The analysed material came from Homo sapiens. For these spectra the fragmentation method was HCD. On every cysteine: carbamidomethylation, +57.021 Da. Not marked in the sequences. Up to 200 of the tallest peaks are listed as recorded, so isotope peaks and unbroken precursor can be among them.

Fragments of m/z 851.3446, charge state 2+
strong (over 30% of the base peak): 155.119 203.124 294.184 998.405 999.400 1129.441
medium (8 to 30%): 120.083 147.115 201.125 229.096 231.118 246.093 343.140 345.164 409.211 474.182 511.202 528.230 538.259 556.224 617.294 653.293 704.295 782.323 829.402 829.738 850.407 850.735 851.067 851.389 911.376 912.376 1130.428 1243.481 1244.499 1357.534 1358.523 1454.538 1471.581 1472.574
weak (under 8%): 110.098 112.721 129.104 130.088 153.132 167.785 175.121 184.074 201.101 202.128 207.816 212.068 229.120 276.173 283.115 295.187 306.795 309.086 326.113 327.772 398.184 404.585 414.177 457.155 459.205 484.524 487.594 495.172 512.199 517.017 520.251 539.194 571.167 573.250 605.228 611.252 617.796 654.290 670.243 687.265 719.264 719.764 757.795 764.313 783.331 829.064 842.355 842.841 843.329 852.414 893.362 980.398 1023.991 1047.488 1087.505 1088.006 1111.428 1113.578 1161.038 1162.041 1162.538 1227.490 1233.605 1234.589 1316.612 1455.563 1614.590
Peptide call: VMNNNMSEEDEDFK (very high, 99%)
Modified residues: none
Molecular formula: C68H104N18O29S2
Cleavages seen: 12 of 13
Protein: Ubiquitin carboxyl-terminal hydrolase 11 (USP11, P51784)
Residues: 290-303
Peak annotations:
m/z 120.08: immonium F
m/z 129.10: y1-H2O
m/z 130.09: y1-NH3
m/z 147.12: y1
m/z 201.10: int NN-CO
m/z 203.12: a2
m/z 229.10: int NN
m/z 231.12: b2
m/z 246.09: int MN
m/z 276.17: y2-H2O
m/z 294.18: y2
m/z 295.19: y2 iso1
m/z 343.14: int NNN
m/z 345.16: b3
m/z 409.21: y3
m/z 459.21: b4
m/z 474.18: int MNNN
m/z 520.25: y4-H2O
m/z 538.26: y4
m/z 556.22: b5-NH3
m/z 573.25: b5
m/z 653.29: y5
m/z 687.27: b6-NH3
m/z 704.30: b6
m/z 764.31: y6-H2O
m/z 782.32: y6
m/z 783.33: y6 iso1
m/z 842.36: precursor-H2O²⁺
m/z 842.84: precursor-NH3²⁺
m/z 893.36: y7-H2O
m/z 911.38: y7
m/z 912.38: y7 iso1
m/z 980.40: y8-H2O
m/z 998.41: y8
m/z 999.40: y8 iso1
m/z 1111.43: y9-H2O
m/z 1129.44: y9
m/z 1243.48: y10
m/z 1357.53: y11
m/z 1454.54: y12-NH3
m/z 1471.58: y12
m/z 1472.57: y12 iso1